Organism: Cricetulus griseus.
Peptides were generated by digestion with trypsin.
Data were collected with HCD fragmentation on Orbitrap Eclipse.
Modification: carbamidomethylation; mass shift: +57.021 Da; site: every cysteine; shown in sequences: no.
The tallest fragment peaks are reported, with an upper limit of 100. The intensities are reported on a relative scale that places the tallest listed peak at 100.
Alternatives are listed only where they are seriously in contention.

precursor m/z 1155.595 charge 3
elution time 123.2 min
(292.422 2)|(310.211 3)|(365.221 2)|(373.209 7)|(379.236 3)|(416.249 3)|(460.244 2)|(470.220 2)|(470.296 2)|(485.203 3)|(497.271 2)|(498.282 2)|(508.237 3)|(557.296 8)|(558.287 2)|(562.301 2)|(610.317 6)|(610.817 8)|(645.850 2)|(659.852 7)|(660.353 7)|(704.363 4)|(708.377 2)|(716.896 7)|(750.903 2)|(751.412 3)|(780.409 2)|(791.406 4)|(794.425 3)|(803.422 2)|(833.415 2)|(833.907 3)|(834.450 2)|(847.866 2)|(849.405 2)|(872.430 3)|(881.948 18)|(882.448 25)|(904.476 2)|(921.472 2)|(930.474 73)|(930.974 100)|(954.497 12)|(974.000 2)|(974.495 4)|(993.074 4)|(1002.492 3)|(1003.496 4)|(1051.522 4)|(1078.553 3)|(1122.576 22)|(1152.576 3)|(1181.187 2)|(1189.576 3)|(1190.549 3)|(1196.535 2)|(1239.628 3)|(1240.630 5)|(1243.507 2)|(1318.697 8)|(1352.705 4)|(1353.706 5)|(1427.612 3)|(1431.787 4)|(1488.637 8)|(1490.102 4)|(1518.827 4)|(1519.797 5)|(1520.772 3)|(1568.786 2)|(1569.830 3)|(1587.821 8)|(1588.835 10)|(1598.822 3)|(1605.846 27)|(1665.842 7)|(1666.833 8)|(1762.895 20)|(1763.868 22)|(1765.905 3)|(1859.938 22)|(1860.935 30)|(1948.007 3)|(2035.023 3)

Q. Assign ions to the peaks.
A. 310.211 is PVL internal, 365.221 is PAPV internal, 373.209 is y3, 460.244 is y4, 470.296 is b4, 485.203 is PNSGE internal, 508.237 is PPPTD internal, 557.296 is y5, 610.317 is b12++, 610.817 is b12++ M+1, 659.852 is b13++, 660.353 is b13++ M+1, 704.363 is y6, 750.903 is b15-H2O++, 791.406 is y7, 794.425 is b16-H2O++, 803.422 is b16++, 833.415 is y15++, 881.948 is y16++, 882.448 is y16++ M+1, 904.476 is y8, 921.472 is y17-H2O++, 930.474 is y17++, 930.974 is y17++ M+1, 954.497 is b9, 974.000 is y18++, 974.495 is y18++ M+1, 1122.576 is b11, 1152.576 is y10, 1239.628 is y11, 1318.697 is b13, 1352.705 is y12, 1353.706 is y12 M+1, 1431.787 is b14, 1518.827 is b15, 1568.786 is y14, 1587.821 is b16-H2O, 1588.835 is b16-NH3, 1605.846 is b16, 1665.842 is y15, 1666.833 is y15 M+1, 1762.895 is y16, 1859.938 is y17, 1860.935 is y17 M+1

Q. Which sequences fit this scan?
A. KILDPNSGEPAPVLSSPPPTDLSTFLSFPSPEK (prob. 0.99)

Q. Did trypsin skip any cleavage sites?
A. 1 altogether: after K1.

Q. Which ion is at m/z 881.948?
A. m/z 881.948 is assigned as y16++, that is, the last 16 residues (PPTDLSTFLSFPSPEK), charge 2+.

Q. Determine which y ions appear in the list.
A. y3, y4, y5, y6, y7, y8, y10, y11, y12, y14, y15, y16, y17 and y18.

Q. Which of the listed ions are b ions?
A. b4, b9, b11, b12, b13, b14, b15 and b16.